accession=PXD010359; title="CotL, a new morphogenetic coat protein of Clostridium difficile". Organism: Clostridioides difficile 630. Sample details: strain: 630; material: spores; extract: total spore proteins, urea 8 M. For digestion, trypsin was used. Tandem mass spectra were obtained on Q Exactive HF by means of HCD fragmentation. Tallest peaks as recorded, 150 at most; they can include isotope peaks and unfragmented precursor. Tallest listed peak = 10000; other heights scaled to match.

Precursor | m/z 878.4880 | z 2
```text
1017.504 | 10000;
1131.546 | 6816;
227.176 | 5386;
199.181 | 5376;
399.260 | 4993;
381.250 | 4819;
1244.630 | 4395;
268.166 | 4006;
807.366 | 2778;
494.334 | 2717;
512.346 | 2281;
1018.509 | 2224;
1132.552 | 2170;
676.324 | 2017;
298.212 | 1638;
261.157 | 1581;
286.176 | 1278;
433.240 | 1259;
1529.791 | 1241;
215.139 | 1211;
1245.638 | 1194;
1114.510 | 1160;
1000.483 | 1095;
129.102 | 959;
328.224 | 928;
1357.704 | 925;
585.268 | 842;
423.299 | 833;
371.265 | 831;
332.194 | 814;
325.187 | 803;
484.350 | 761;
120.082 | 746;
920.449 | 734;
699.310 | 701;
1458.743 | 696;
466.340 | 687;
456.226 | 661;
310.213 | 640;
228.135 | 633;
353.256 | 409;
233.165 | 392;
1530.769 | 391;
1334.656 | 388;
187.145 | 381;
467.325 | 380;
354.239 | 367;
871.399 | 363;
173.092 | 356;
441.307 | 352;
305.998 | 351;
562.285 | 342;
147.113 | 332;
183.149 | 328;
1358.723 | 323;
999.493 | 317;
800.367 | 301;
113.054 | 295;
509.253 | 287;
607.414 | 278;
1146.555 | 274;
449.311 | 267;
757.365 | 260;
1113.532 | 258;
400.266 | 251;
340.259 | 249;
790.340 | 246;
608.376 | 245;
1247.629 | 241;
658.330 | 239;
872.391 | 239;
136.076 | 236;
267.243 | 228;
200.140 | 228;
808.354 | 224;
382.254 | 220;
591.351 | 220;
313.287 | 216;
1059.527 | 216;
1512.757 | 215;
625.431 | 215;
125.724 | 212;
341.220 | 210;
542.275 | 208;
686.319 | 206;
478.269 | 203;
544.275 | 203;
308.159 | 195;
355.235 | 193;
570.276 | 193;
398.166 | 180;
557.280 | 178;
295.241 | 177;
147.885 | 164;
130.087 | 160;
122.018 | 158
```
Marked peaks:
y1 147.113
y2 261.157
y3 332.194
y4 433.240
y5 562.285
y6 676.324
y7 807.366
y8 920.449
y9 1017.504
y9 2+ 509.253
y10 1131.546
y11 1244.630
y12 1357.704
y13 1458.743
y14 1529.791
b2 227.176
b3 298.212
b4 399.260
b5 512.346
b6 625.431
y1-H2O 129.102
y1-NH3 130.087
y5-H2O 544.275
y7-NH3 790.340
y9-H2O 999.493
y9-NH3 1000.483
y10-H2O 1113.532
y10-NH3 1114.510
y10-H2O 2+ 557.280
y14-NH3 1512.757
b4-H2O 381.250
b5-H2O 494.334
b6-H2O 607.414
a2 199.181
a4 371.265
a5 484.350
AT internal 173.092
TL-CO internal 187.145
IN-CO internal 200.140
TL internal 215.139
IN internal 228.135
IAT-H2O internal 268.166
IAT internal 286.176
TLI-H2O internal 310.213
INP internal 325.187
TLI internal 328.224
LIN internal 341.220
NPIM internal 456.226
PIMNE internal 585.268
PIMNET internal 686.319
b4-H2O 13C 382.254
b4 13C 400.266
y9 13C 1018.509
y10 13C 1132.552
y11 13C 1245.638
Interpretation: IIATLINPIMNETANK
Confidence in the match: confident
Also possible: -
Elemental formula: C77H134N20O24S
Calculated mass: 1754.9601 Da
Precursor mass error: +0.8 ppm
Share of listed intensity explained: 87%
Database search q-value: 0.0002
Taxon: Clostridioides difficile
Residues whose order the peaks leave open: none